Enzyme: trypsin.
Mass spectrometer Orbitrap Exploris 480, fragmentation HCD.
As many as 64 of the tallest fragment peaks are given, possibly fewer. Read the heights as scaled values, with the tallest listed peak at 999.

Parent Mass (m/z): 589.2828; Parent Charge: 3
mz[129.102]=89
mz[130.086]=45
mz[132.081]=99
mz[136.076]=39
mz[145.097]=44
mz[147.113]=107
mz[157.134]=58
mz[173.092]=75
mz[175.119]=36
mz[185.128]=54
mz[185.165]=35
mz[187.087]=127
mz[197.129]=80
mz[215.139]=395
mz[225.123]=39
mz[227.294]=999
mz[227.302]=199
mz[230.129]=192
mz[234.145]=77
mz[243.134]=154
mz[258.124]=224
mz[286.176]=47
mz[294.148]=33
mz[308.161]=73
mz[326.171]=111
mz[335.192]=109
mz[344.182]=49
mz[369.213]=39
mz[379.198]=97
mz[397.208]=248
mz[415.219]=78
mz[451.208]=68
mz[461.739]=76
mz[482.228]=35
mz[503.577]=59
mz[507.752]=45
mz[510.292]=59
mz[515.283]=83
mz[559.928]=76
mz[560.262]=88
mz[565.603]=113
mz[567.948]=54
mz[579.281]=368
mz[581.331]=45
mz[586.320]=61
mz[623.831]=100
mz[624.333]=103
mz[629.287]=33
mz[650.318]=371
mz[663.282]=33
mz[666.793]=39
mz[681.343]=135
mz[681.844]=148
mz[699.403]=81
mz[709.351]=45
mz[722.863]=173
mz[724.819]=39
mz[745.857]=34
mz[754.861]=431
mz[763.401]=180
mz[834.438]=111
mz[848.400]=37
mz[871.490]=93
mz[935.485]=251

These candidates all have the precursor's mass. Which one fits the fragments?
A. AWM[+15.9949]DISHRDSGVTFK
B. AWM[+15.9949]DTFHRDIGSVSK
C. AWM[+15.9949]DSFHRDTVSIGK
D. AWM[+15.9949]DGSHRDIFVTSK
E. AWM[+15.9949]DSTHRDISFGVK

D
In terms of matched b and y ions, the counts are 5 for A, 6 for B, 5 for C, 9 for D and 5 for E.

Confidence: 99%
Peak assignments: [(147.113, "y1"), (234.145, "y2"), (335.192, "y3"), (581.331, "y5"), (623.831, "y11^2"), (681.343, "y12^2"), (754.861, "y13^2"), (503.577, "y13^3"), (565.603, "y14^3"), (258.124, "b2"), (666.793, "b11^2"), (129.102, "y1-H2O"), (130.086, "y1-NH3"), (586.320, "y10-H2O^2"), (722.863, "y13-CH4SO^2"), (745.857, "y13-H2O^2"), (230.129, "a2"), (567.948, "precursor-CH4SO^3"), (624.333, "y11^2 13C"), (681.844, "y12^2 13C")]
Further peaks fit a co-eluting peptide: EITALAPSTM[+15.9949]K, 2+, precursor 589.31. Ions: b2 243.134, y2 294.148, b3 344.182, b4 415.219, y4 482.228, y5 579.281, y6 650.318, y7 763.401, y8 834.438, y9 935.485